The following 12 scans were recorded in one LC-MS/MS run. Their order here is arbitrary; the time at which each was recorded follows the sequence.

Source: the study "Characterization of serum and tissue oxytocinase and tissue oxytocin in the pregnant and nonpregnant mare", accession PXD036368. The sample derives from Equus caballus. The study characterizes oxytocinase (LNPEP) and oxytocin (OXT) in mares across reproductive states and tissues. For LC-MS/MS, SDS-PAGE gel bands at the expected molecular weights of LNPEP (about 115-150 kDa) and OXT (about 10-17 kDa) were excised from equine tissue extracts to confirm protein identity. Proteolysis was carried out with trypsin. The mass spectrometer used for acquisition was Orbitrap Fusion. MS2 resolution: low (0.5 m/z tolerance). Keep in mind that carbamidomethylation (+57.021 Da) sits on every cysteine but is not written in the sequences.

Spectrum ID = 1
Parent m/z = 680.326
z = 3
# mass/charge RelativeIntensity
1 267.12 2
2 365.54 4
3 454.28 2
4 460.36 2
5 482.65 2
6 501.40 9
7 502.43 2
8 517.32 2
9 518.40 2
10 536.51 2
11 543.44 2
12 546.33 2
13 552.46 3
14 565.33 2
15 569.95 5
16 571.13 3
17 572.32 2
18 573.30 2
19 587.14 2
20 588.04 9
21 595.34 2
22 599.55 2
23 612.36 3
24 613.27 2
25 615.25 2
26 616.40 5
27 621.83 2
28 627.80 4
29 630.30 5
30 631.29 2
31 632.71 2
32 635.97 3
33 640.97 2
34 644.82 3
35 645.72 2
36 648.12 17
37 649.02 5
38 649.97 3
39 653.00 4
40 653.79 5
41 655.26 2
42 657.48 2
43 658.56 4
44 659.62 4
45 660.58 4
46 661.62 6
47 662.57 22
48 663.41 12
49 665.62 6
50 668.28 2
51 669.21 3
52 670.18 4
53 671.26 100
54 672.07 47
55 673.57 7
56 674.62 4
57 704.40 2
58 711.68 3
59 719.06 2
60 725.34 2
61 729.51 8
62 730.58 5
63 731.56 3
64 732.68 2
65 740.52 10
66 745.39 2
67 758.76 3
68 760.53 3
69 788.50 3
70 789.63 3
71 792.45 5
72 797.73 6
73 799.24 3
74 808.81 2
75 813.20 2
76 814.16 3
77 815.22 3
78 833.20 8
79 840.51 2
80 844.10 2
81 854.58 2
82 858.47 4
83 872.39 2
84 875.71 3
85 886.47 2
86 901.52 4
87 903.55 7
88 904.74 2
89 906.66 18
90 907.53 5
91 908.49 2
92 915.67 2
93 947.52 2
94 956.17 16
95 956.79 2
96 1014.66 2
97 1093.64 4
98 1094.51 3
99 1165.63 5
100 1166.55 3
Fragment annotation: y9^2 at 454.28, y14^2 at 740.52, y17^2 +FAN at 906.66, y18^2 +V at 956.17, b6 at 657.48, b8 +ED at 901.52, y5-NH3 at 501.40, y5-NH3 isotope at 502.43
Hits: {"KVFANPEDCAGFGKGENAK": "99%"}
Eluted at 14.7 min

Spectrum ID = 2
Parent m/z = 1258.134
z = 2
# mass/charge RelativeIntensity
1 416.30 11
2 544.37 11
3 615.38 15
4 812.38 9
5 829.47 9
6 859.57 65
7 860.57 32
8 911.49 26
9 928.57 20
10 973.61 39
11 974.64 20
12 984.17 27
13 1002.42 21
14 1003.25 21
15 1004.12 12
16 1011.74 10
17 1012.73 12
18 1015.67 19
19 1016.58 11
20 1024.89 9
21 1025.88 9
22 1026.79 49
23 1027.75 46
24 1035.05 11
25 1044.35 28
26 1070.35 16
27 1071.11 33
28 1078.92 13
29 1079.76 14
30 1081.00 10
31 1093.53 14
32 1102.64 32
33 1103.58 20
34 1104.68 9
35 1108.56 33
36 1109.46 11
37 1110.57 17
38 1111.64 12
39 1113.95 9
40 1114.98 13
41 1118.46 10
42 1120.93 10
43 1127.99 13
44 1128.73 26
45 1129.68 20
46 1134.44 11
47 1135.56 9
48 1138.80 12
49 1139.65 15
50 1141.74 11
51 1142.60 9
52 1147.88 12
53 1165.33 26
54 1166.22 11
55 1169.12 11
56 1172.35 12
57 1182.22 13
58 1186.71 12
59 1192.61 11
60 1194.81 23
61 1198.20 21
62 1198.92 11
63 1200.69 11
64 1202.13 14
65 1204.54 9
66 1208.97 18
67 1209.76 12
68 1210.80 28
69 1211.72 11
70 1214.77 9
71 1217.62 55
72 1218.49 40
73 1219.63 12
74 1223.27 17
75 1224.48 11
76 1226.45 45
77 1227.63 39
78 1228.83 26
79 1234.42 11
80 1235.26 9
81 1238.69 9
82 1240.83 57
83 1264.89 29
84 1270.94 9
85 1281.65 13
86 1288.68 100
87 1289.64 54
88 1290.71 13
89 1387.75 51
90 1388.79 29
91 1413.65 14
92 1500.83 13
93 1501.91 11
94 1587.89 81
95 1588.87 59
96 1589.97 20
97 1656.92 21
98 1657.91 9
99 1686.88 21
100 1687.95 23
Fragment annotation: y4 at 416.30, y5 +Q at 544.37, y6 +A at 615.38, y8 +PF at 859.57, y9 +N at 973.61, y10 +E at 1102.64, y11 +D at 1217.62, y12 +A at 1288.68, y13 +V at 1387.75, y14 +L at 1500.83, y15 +S at 1587.89, y16 +V at 1686.88, y20^2 at 1044.35, y21^2 +A at 1079.76, y23^2 +NG at 1165.33, b9 at 829.47, b10 +V at 928.57, b12 +SL at 1128.73, b17 at 1656.92, b9-NH3 at 812.38, b10-NH3 at 911.49, b12-H2O at 1110.57, b11 or y19^2 at 1015.67, y8 isotope at 860.57, y9 isotope at 974.64, y10 isotope at 1103.58, b12 isotope at 1129.68, y11 isotope at 1218.49, y12 isotope at 1289.64, y13 isotope at 1388.79, y14 isotope at 1501.91, y15 isotope at 1588.87, b17 isotope at 1657.91, y16 isotope at 1687.95
Hits: {"VSNGAGPM(ox)VVSLVADENPFAQGALR": "99%"}
Eluted at 45.3 min

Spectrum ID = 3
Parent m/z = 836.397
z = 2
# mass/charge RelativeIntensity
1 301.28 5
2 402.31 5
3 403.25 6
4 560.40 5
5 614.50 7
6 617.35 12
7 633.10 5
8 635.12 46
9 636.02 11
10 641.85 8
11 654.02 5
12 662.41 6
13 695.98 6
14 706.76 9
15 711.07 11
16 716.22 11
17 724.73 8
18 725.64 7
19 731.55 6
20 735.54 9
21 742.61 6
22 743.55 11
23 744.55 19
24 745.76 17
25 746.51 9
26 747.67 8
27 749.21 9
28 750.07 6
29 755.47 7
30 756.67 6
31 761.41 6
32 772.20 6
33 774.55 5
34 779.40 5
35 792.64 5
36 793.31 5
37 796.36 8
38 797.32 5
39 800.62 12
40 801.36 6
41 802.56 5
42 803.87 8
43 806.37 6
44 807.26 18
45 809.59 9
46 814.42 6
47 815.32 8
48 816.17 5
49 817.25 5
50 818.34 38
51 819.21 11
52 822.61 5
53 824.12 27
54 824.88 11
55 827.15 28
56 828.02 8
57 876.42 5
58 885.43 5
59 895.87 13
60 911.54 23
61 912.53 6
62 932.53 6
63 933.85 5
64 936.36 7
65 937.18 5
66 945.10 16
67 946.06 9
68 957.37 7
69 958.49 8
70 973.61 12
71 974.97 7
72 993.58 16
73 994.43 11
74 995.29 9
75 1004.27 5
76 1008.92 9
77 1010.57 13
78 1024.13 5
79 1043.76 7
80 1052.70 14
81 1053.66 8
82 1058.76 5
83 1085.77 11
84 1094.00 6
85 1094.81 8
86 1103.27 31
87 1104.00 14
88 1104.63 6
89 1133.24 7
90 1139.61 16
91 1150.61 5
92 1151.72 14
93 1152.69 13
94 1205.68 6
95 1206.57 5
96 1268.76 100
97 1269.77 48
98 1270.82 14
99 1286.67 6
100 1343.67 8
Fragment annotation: y7 at 796.36, y8 +D at 911.54, y9 +V at 1010.57, y10 +E at 1139.61, y11 +F at 1286.67, y12 +G at 1343.67, y13^2 +S at 716.22, y14^2 +G at 744.55, b7 at 662.41, b8 +V at 761.41, b9 +D at 876.42, y7-NH3 at 779.40, y9-NH3 at 993.58, y11-H2O^2 at 635.12, b8-H2O at 743.55, a4 at 301.28, y7 isotope at 797.32, y8 isotope at 912.53, y9-NH3 isotope at 994.43
Hits: {"ALGSGFEVDCSTLTSK": "99%"}
Eluted at 29.7 min

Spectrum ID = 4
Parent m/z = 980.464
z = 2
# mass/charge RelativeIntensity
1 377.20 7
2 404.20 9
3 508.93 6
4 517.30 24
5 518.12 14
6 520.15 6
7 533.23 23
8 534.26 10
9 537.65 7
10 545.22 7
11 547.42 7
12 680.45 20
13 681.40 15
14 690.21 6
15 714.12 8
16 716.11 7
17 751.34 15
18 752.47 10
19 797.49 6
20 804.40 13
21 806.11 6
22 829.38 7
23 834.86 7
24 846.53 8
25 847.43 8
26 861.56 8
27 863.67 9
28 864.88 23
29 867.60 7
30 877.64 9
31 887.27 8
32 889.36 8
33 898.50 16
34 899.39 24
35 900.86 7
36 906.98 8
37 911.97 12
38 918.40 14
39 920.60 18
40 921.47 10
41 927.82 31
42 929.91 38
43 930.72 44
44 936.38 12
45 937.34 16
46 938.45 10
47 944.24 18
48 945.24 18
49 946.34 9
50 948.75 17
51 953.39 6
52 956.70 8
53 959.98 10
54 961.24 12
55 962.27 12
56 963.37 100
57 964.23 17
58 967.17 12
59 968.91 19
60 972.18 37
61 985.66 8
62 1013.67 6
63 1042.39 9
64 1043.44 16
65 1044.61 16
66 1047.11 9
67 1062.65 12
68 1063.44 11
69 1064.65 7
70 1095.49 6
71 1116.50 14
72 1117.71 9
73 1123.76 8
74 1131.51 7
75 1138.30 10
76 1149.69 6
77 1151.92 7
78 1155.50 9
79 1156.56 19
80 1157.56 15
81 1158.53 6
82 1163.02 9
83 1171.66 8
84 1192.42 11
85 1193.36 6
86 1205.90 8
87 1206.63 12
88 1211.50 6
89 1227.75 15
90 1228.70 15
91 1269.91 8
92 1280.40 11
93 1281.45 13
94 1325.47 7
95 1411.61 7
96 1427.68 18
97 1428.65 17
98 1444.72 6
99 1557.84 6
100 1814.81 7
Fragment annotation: y4 at 533.23, y5 +F at 680.45, y6 +A at 751.34, y7 +F at 898.50, y8 +S at 985.66, y10 +NG at 1156.56, y11 +A at 1227.75, b3 +(ac)-M(ox)DV at 404.20, b4 +L at 517.30, b7 +SEA at 804.40, b8 +N at 918.40, b10 +GS at 1062.65, b13 +FAF at 1427.68, y4 isotope at 534.26, y10 isotope at 1157.56, y11 isotope at 1228.70, b13 isotope at 1428.65
Hits: {"(ac)-M(ox)DVLSEANGSFAFCLLK": "99%"}
Eluted at 57.8 min

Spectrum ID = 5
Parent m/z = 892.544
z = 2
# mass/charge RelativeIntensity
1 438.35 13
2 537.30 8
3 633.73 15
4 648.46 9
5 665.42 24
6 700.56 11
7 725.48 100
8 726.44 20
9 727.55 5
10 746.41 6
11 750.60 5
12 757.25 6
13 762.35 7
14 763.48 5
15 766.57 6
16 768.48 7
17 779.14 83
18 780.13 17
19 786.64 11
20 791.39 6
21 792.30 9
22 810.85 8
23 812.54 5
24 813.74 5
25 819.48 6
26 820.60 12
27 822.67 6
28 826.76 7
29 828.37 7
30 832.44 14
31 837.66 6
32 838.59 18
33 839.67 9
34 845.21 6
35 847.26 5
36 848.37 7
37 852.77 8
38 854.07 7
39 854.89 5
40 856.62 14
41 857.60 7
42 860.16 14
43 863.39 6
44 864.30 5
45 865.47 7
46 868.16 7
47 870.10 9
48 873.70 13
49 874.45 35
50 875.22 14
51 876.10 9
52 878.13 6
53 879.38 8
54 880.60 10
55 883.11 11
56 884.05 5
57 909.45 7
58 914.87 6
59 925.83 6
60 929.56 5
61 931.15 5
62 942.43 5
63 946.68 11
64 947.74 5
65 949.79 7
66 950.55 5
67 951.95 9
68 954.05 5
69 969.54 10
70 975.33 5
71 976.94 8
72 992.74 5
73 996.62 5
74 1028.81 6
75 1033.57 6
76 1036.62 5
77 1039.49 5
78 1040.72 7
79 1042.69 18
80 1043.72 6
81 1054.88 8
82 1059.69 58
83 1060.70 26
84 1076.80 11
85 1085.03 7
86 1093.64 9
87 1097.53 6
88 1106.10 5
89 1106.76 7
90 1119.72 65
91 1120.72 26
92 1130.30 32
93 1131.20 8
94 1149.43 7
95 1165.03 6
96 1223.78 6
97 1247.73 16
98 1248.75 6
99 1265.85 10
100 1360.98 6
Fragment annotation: y7 at 725.48, y8 +L at 838.59, y11 +PLA at 1119.72, y12 +Q at 1247.73, y15^2 +PVL at 779.14, b5 at 537.30, b6 +Q at 665.42, b9 +PLA at 946.68, b10 +L at 1059.69, b6-NH3 at 648.46, b9-NH3 at 929.56, b10-NH3 at 1042.69, y7 isotope at 726.44, y8 isotope at 839.67, b9 isotope at 947.74, b10-NH3 isotope at 1043.72, b10 isotope at 1060.70, y11 isotope at 1120.72, y12 isotope at 1248.75
Hits: {"NLPVLQPLALPPGLSVR": "99%"}
Eluted at 48.5 min

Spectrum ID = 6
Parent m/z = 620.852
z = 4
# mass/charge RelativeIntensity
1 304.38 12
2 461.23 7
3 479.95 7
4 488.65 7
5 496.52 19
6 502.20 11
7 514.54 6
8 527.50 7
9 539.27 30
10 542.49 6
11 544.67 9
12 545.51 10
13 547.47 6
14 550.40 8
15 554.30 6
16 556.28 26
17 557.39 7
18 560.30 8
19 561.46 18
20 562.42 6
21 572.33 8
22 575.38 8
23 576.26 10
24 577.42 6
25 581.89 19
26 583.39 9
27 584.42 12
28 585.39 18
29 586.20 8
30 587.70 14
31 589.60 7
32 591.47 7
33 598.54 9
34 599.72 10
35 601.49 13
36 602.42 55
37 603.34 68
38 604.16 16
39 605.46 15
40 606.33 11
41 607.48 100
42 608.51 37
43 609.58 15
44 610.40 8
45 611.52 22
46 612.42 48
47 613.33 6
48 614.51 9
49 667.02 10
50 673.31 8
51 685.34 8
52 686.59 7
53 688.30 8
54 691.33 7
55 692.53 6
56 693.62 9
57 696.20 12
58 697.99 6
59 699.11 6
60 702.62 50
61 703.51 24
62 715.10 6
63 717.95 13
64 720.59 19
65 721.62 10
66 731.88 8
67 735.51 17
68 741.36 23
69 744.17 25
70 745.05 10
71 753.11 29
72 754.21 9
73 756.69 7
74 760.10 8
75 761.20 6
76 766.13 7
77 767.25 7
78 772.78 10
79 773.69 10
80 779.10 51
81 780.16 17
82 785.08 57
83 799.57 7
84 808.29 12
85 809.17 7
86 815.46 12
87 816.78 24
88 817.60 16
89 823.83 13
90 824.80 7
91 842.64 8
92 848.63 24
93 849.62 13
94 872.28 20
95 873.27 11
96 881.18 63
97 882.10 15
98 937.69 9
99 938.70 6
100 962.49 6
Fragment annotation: y5 at 607.48, y6 +L at 720.59, y7 +Q at 848.63, y12^2 at 696.20, y21^3 at 785.08, b6 at 572.33, b7 +N at 686.59, b8 +E at 815.46, b9 +F at 962.49, b12^2 +KEL at 667.02, b13^2 +A at 702.62, b14^2 +T at 753.11, b16^2 +QQ at 881.18, b17^2 +L at 937.69, b21^3 at 779.10, y5 isotope at 608.51, y6 isotope at 721.62, y7 isotope at 849.62
Hits: {"KGSLSVNEFKELATQQLPHLLK": "99%"}
Eluted at 37.4 min

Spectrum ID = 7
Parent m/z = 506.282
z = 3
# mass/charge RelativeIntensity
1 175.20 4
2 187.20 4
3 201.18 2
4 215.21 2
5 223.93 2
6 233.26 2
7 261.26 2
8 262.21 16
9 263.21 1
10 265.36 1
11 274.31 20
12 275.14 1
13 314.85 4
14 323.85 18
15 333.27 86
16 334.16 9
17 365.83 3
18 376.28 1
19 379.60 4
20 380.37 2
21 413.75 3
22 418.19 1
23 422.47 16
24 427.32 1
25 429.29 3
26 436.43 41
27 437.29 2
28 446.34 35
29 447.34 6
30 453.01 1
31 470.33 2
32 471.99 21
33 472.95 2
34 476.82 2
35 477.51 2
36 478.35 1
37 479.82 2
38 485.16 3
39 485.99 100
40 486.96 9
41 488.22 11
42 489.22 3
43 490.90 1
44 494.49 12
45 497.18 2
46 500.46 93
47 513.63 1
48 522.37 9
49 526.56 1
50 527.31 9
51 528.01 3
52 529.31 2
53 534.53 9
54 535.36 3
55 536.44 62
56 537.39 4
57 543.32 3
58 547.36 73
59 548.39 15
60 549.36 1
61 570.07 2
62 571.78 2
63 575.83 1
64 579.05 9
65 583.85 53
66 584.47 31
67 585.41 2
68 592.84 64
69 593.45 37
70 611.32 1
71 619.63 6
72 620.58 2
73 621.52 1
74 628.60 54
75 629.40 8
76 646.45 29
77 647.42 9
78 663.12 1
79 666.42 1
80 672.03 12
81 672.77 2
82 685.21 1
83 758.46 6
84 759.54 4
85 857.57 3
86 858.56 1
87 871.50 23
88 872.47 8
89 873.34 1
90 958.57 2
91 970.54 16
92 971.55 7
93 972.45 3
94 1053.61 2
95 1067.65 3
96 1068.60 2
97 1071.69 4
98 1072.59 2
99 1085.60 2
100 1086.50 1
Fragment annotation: y1 +R at 175.20, y2 +S at 262.21, y3 +A at 333.27, y4 +L at 446.34, y5 +T at 547.36, y5^2 at 274.31, y6 +V at 646.45, y6^2 at 323.85, b4 at 485.16, b6 +CL at 758.46, b7 +L at 871.50, b7^2 at 436.43, b8 +V at 970.54, b8^2 at 485.99, b9 +T at 1071.69, b9^2 at 536.44, b10^2 +L at 592.84, b11^2 +A at 628.60, b12^2 +S at 672.03, y4-NH3 at 429.29, b8-H2O^2 at 476.82, b9-H2O^2 at 527.31, b10-H2O^2 at 583.85, precursor-H2O^3 at 500.46, y4 isotope at 447.34, y5 isotope at 548.39, y6 isotope at 647.42, b7 isotope at 872.47, b8 isotope at 971.55, b9 isotope at 1072.59
Hits: {"FLSHCLLVTLASR": "99%"}
Eluted at 34.2 min

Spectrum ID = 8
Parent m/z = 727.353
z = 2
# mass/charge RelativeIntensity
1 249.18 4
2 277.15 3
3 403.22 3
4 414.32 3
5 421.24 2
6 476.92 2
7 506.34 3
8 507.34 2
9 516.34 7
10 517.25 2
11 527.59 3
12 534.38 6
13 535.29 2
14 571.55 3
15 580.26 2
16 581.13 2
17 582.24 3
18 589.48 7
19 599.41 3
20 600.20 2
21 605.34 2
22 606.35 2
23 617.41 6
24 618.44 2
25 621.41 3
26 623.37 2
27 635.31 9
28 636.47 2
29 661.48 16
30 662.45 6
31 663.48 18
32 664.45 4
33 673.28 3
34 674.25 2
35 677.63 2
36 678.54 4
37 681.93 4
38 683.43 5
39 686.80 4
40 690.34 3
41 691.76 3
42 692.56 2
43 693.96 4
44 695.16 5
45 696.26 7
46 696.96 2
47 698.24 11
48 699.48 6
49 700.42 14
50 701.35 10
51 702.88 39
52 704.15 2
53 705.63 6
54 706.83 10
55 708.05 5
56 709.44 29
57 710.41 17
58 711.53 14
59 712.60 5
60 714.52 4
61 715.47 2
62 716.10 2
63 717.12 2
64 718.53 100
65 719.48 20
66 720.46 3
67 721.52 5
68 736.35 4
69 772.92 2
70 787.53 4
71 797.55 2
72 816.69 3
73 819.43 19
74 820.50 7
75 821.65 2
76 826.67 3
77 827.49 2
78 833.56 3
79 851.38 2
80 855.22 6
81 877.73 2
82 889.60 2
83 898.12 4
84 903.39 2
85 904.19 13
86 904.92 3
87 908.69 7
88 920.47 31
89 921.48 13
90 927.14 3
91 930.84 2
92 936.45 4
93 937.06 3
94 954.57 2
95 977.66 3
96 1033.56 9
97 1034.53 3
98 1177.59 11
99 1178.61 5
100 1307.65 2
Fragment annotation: y5 at 621.41, y7 +TP at 819.43, y8 +T at 920.47, y9 +L at 1033.56, y11 +GS at 1177.59, b2 +YL at 277.15, b4 +GS at 421.24, b5 +L at 534.38, b6 +T at 635.31, b7 +T at 736.35, b8 +P at 833.56, b11 +GCQ at 1178.61, b12 +E at 1307.65, y6-H2O at 700.42, y8-NH3 at 903.39, b4-H2O at 403.22, b5-H2O at 516.34, b6-H2O at 617.41, a2 at 249.18, a5 at 506.34, precursor-H2O^2 at 718.53, b5 isotope at 535.29, b6-H2O isotope at 618.44, b6 isotope at 636.47, y7 isotope at 820.50, y8 isotope at 921.48, y9 isotope at 1034.53
Hits: {"YLGSLTTPGCQEK": "99%"}
Eluted at 19.5 min

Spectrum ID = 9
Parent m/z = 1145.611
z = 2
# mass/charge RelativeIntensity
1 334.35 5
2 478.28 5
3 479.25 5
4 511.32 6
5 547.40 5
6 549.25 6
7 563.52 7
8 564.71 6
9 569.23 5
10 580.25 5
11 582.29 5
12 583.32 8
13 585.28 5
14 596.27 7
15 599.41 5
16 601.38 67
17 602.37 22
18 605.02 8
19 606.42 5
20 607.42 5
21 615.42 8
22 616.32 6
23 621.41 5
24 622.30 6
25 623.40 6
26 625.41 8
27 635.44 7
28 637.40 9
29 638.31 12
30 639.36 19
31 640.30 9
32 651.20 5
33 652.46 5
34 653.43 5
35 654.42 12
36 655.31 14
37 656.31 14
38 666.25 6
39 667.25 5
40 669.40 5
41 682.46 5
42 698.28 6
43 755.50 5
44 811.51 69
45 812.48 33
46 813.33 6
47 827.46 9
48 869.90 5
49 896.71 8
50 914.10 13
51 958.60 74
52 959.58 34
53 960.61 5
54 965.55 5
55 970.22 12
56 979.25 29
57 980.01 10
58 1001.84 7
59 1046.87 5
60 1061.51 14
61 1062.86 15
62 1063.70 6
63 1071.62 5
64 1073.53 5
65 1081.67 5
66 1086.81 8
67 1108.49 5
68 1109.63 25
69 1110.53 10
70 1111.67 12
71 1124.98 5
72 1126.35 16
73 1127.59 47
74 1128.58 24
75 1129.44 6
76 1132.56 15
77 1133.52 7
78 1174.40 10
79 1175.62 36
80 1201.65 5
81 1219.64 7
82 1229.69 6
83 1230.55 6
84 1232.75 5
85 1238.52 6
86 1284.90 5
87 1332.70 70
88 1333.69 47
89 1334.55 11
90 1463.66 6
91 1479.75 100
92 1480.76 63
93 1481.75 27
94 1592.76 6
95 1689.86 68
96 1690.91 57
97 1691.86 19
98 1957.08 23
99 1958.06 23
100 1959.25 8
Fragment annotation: y6 at 601.38, y8 +PL at 811.51, y9 +F at 958.60, y10 +L at 1071.62, y12 +AS at 1229.69, y15 +ESF at 1592.76, b5 at 599.41, b6 +V at 698.28, b7 +E at 827.46, b9 +SF at 1061.51, b10 +A at 1132.56, b11 +S at 1219.64, b12 +L at 1332.70, b13 +F at 1479.75, b15 +PL at 1689.86, b18 +PGL at 1957.08, b18^2 at 979.25, y6-H2O at 583.32, b5-NH3 at 582.29, b11-H2O at 1201.65, b18-H2O^2 at 970.22, y6 isotope at 602.37, y8 isotope at 812.48, y9 isotope at 959.58, b10 isotope at 1133.52, y12 isotope at 1230.55, b12 isotope at 1333.69, b13 isotope at 1480.76, b15 isotope at 1690.91, b18 isotope at 1958.06
Hits: {"ALREEVESFASLFPLPGLPAF": "99%"}
Eluted at 67.5 min

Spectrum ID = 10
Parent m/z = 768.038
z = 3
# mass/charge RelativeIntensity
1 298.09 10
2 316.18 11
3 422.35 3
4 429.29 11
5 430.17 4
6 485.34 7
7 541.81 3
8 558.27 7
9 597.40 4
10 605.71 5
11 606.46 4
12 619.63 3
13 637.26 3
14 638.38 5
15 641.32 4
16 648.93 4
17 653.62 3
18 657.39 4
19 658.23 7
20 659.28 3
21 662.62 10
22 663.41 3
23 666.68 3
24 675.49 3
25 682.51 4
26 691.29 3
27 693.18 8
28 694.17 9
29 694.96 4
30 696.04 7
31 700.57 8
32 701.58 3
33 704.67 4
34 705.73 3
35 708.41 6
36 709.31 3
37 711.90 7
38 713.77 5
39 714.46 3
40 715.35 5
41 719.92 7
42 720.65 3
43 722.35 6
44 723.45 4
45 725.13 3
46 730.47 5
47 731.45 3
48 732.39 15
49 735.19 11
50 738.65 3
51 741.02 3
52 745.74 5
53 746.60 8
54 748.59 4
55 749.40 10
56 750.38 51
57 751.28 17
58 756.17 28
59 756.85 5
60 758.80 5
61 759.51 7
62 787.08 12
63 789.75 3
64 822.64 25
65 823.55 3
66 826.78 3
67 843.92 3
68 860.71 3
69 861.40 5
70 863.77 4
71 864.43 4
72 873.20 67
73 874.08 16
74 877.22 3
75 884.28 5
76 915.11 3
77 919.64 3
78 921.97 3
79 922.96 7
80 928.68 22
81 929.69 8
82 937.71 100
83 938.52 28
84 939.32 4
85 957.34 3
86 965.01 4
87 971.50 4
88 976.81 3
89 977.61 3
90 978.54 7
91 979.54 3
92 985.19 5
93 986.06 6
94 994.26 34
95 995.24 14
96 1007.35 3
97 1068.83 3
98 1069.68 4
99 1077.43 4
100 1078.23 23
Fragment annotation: y14^2 at 787.08, y15^2 +A at 822.64, y16^2 +T at 873.20, y17^2 +E at 937.71, y18^2 +L at 994.26, y20^3 +SE at 735.19, b3 +(ac)-GSE at 316.18, b4 +L at 429.29, b5 +E at 558.27, b7 +TA at 730.47, b3-H2O at 298.09, b4 isotope at 430.17
Hits: {"(ac)-GSELETAM(ox)ETLISVFHAHSGK": "99%"}
Eluted at 50.4 min

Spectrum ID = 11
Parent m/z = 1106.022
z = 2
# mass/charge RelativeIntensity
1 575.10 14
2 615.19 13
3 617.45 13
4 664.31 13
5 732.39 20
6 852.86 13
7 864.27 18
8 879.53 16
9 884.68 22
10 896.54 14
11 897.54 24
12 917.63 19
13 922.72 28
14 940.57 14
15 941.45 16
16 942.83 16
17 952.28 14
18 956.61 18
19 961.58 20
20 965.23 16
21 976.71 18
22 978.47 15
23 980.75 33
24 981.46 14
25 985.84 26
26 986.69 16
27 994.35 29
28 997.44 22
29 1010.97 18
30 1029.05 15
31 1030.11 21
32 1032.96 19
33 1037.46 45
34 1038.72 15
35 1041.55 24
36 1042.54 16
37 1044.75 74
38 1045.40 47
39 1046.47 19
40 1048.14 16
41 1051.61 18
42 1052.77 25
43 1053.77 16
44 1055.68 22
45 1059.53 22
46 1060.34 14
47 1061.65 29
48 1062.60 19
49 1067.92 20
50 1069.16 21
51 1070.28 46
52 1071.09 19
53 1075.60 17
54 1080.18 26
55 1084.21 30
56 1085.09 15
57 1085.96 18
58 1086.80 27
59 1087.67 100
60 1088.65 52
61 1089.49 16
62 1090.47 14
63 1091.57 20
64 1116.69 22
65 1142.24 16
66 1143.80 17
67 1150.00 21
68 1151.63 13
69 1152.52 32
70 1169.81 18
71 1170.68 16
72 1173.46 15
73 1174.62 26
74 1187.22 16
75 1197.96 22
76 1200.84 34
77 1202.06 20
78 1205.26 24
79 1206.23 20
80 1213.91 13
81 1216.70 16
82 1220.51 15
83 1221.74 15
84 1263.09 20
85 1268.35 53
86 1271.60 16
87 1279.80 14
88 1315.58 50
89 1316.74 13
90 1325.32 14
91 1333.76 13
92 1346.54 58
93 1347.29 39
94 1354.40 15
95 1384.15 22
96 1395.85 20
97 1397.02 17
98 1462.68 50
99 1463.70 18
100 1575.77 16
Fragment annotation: y6 at 664.31, y8 +YL at 940.57, y9 +P at 1037.46, y10 +D at 1152.52, y11 +Y at 1315.58, y12 +F at 1462.68, y13 +L at 1575.77, b8 at 896.54, b9 +Y at 1059.53, b10 +D at 1174.62, b11 +P at 1271.60, b7-NH3 at 732.39, b8-NH3 at 879.53, b9-H2O at 1041.55, b9 isotope at 1060.34, y11 isotope at 1316.74, y12 isotope at 1463.70
Hits: {"AFGFNVLFYDPYLSDGTER": "99%"}
Eluted at 56.2 min

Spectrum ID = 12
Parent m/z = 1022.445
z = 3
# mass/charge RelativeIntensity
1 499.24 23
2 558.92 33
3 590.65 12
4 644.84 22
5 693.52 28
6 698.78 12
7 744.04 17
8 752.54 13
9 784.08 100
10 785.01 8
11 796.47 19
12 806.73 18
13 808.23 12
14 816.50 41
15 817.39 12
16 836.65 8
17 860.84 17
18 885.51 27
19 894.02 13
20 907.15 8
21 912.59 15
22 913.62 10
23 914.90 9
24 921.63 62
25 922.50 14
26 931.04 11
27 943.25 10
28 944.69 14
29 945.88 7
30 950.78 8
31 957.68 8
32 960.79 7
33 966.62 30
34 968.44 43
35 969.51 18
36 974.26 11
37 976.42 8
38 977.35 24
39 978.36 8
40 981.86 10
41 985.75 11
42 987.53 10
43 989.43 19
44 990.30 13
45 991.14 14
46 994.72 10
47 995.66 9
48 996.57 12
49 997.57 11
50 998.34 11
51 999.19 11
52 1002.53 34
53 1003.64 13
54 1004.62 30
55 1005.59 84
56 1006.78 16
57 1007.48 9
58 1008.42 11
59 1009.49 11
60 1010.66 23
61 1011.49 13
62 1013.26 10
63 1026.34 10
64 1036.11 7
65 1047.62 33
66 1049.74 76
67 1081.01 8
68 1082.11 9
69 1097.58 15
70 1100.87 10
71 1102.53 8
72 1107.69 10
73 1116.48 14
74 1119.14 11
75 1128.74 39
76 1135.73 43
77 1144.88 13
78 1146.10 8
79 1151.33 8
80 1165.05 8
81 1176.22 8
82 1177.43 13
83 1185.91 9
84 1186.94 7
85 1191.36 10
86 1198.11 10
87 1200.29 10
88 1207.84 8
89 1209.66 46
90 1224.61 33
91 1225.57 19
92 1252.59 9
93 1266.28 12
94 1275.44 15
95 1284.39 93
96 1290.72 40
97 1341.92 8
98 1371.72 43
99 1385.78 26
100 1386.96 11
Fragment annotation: y7 at 816.50, y8 +K at 944.69, y10^2 +GD at 558.92, y13 +PGD at 1385.78, y17^2 at 921.63, y20^2 +GAQ at 1049.74, y22^2 +GD at 1135.73, y23^2 +E at 1200.29, y25^2 +PA at 1284.39, y26^2 +D at 1341.92, b5 at 499.24, b8 +PAE at 796.47, b10 +GD at 968.44, b13 +GAQ at 1224.61, b11-H2O at 1007.48, y28^3 or b20-H2O^2 at 966.62, y18^2 or y29^3 at 985.75, y7 isotope at 817.39, y8 isotope at 945.88, b10 isotope at 969.51, b13 isotope at 1225.57, y13 isotope at 1386.96
Hits: {"(pyro)-QGSKDPAEGDGAQPEETPGDGDKPEETQGR": "99%"}
Eluted at 12.6 min